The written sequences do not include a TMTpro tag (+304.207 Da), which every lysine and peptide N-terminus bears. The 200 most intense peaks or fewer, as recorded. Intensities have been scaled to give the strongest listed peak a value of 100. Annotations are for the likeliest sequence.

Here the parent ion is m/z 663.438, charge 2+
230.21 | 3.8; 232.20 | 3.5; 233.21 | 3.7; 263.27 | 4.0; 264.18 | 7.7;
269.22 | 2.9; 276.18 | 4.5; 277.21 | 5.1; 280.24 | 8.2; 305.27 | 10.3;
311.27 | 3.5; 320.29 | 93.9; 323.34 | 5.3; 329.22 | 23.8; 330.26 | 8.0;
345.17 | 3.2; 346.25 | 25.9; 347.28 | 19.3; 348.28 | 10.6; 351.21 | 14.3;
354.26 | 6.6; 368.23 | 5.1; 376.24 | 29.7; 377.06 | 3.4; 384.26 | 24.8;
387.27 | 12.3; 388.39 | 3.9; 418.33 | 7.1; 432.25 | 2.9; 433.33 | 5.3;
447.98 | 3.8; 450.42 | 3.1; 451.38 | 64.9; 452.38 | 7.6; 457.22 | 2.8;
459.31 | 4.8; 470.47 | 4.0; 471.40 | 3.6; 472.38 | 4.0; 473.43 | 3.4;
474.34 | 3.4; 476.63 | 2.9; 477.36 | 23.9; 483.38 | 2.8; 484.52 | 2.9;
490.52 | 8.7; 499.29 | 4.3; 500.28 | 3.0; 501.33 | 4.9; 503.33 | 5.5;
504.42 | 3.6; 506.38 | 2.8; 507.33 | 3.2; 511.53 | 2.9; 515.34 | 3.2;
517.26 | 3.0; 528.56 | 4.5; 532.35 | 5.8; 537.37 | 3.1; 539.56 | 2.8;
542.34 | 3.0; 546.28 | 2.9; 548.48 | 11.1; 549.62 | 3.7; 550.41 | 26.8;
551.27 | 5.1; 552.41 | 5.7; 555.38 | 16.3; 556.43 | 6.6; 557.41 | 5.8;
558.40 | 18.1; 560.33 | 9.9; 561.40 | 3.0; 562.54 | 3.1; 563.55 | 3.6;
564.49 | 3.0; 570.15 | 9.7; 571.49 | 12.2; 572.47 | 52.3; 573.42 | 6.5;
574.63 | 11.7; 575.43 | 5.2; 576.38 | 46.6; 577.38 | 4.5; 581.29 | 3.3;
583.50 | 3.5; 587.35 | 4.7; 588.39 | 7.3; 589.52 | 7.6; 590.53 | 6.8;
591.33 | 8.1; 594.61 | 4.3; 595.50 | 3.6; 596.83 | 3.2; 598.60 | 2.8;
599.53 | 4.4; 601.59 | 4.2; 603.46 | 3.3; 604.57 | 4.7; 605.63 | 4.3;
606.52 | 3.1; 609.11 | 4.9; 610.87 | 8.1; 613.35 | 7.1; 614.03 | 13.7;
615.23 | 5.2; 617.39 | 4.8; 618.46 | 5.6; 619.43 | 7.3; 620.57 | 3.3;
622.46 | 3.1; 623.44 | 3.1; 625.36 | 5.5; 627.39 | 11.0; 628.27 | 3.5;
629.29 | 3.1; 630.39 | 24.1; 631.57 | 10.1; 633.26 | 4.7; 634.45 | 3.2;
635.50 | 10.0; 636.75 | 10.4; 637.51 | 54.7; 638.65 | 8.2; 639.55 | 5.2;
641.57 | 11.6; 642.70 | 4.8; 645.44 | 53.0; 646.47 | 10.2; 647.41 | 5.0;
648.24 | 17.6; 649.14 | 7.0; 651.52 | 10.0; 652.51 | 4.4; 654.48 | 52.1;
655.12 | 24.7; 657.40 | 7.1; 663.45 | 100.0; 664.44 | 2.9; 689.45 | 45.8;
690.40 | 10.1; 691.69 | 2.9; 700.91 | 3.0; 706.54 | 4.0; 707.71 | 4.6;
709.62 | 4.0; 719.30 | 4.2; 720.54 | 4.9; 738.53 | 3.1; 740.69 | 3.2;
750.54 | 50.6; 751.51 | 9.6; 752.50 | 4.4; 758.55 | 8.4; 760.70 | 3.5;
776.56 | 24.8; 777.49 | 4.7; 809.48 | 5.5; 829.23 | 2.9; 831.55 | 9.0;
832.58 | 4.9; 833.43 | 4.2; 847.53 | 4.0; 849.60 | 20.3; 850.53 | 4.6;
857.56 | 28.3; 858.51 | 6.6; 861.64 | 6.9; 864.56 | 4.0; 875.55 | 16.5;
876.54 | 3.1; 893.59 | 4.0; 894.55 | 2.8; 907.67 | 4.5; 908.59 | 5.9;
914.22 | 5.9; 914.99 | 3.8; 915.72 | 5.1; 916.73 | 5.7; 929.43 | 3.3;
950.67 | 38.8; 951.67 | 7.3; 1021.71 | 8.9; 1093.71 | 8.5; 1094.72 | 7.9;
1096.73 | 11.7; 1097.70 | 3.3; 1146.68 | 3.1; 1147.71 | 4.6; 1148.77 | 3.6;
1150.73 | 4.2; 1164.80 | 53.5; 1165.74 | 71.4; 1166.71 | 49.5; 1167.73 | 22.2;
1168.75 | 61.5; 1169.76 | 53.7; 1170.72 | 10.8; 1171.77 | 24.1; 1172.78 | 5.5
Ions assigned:
ion	m/z
y1	451.38
y3	637.51
precursor-H2O^2	654.48
y4	750.54
b3	576.38
b4	689.45
y6	950.67
b1	376.24
b6-H2O	857.56
y2	550.41
b5	776.56
b2	477.36
y5	849.60
b3-H2O	558.40
b6	875.55
a3	548.48
b4 13C	690.40
y4 13C	751.51
y5-H2O	831.55
b5-H2O	758.55
y3 13C	638.65
y1 13C	452.38
y6 13C	951.67
b6-H2O 13C	858.51
y2 13C	551.27
b2-H2O	459.31
b5 13C	777.49
y5 13C	850.53
b3 13C	577.38
b1 13C	377.06
b6 13C	876.54
Best match: ATVLSVK
Posterior probability: 0.99
Not ruled out: none in contention
Monoisotopic mass: 1324.8575 Da
Matched intensity: 29%
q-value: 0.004
Observed mass: 1324.861 Da
Residues whose order the peaks leave open: none

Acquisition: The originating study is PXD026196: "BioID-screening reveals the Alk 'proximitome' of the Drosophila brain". Sample from Drosophila melanogaster. Sample conditions: material: larval brain; extract: streptavidin pull-down of biotinylated proteins. The proteins underwent trypsin digestion. Instrument: Orbitrap Fusion Lumos, CID. Expect fragment mass errors of up to 0.5 m/z.